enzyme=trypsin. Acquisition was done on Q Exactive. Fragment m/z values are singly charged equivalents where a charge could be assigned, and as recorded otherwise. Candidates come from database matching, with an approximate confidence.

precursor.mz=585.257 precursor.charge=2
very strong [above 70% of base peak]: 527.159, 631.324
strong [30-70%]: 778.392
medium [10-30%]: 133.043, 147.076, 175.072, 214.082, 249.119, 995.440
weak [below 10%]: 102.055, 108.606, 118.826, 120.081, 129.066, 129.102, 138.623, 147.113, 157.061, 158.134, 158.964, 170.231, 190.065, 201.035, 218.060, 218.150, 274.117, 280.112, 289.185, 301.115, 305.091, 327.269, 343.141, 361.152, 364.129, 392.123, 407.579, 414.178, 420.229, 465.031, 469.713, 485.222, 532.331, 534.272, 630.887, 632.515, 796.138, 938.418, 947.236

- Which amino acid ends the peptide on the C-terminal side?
  Lysine, i.e. K.

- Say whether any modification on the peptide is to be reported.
  Yes. Reportable: carbamidomethylation on C4.

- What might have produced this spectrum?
  #1 SSGC(+57.02)FPNMAAK, probability 99%

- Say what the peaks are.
  147.113 [y1], 218.150 [y2], 289.185 [y3], 420.229 [y4], 534.272 [y5], 631.324 [y6], 778.392 [y7], 938.418 [y8], 469.713 [y8++], 995.440 [y9], 175.072 [b2], 392.123 [b4], 129.102 [y1-H2O], 157.061 [b2-H2O], 214.082 [b3-H2O], 147.076 [a2], 364.129 [a4], 190.065 [internal GC(+57.02)-CO], 218.060 [internal GC(+57.02)], 305.091 [internal SGC(+57.02)], 343.141 [internal PNM], 414.178 [internal PNMA], 120.081 [immonium F], 133.043 [immonium C(cam)]